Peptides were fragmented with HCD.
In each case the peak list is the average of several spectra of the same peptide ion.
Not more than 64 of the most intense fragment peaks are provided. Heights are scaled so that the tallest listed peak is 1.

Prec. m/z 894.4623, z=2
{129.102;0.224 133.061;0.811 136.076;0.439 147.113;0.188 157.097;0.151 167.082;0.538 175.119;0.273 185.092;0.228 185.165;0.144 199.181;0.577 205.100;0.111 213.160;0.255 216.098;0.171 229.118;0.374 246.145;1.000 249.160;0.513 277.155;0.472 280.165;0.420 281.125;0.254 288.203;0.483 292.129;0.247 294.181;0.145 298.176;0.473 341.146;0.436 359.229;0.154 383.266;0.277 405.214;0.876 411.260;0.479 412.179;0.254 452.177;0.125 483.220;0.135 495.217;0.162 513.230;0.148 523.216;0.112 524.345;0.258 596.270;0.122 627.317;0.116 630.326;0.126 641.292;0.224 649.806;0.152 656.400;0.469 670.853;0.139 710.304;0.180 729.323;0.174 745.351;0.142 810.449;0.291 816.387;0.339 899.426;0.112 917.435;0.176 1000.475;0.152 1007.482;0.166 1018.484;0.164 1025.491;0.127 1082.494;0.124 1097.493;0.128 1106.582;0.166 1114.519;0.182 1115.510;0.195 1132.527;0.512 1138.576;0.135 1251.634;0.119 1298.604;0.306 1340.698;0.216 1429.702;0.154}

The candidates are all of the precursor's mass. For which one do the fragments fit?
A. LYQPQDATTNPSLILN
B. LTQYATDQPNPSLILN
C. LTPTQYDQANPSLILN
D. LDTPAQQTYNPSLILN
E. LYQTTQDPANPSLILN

Which one? A, LYQPQDATTNPSLILN. b and y ions matched to peaks: 13 for A, 7 for B, 7 for C, 8 for D and 9 for E.

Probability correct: 99%
Annotation: {"y2": 246.145, "b3": 405.214, "y1": 133.061, "int(PS-H2O)": 167.082, "a2": 249.160, "b10": 1132.527, "int(PSLI)": 411.260, "int(PSL)": 298.176, "b2": 277.155, "y6": 656.400, "immonium Y": 136.076, "int(PQD)": 341.146, "int(PSL-H2O)": 280.165, "y2-NH3": 229.118, "b7": 816.387, "b12-H2O": 1298.604, "int(PSLIL)": 524.345, "int(PQDA)": 412.179, "int(YQ)": 292.129, "int(PS)": 185.092, "b10-NH3": 1115.510, "b10-H2O": 1114.519, "b8": 917.435, "int(TN)": 216.098, "b9": 1018.484, "y3": 359.229, "b13": 1429.702, "b9-H2O": 1000.475, "int(PS-CO)": 157.097, "int(PQDAT)": 513.230, "b6": 745.351, "b5": 630.326, "b8-H2O": 899.426}